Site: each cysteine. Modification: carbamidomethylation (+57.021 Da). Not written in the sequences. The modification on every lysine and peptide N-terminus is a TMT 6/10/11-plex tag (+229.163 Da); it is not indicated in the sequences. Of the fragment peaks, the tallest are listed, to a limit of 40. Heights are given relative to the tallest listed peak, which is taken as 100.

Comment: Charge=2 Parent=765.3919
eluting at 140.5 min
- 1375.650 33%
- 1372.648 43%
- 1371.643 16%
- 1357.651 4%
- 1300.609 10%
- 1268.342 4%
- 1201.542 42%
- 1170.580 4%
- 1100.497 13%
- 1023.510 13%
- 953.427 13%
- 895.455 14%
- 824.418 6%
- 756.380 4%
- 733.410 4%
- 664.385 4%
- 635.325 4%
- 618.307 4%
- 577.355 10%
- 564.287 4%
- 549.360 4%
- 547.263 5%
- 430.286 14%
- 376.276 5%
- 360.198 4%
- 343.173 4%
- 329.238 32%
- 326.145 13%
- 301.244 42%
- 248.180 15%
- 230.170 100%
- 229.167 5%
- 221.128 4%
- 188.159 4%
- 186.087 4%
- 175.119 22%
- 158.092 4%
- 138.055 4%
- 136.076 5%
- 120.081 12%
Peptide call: VTFSCAAGFGQR
Confidence in the match: secure
Close rivals: n/a
Mods: only the fixed ones | Chemical formula: C64[13C]4H105N18[15N]O19S | Theoretical neutral mass: 1528.7659 Da | Taxon: Homo sapiens | Neutral mass: 1528.769 Da
Identified fragments: 120.081 -> imm(F); 158.092 -> y1-NH3; 175.119 -> y1; 186.087 -> GQ internal; 230.170 -> tag ion; 301.244 -> a1; 329.238 -> b1; 343.173 -> y3-NH3; 360.198 -> y3; 430.286 -> b2; 547.263 -> y5-NH3; 549.360 -> a3; 564.287 -> y5; 577.355 -> b3; 635.325 -> y6; 664.385 -> b4; 756.380 -> precursor-H2O^2; 824.418 -> b5; 895.455 -> b6; 953.427 -> y9; 1023.510 -> b8; 1100.497 -> y10; 1170.580 -> b9; 1201.542 -> y11

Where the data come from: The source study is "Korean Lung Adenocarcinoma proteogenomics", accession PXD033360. Taxon: Homo sapiens. Sample conditions: material: lung tissue; clinical group: never-smoker lung adenocarcinoma without EGFR or ALK alteration; extract: tryptic peptides, high-pH reversed-phase fraction, global proteome; fraction: 14. enzyme=trypsin. The spectra come from Q Exactive, and fragmentation was by HCD.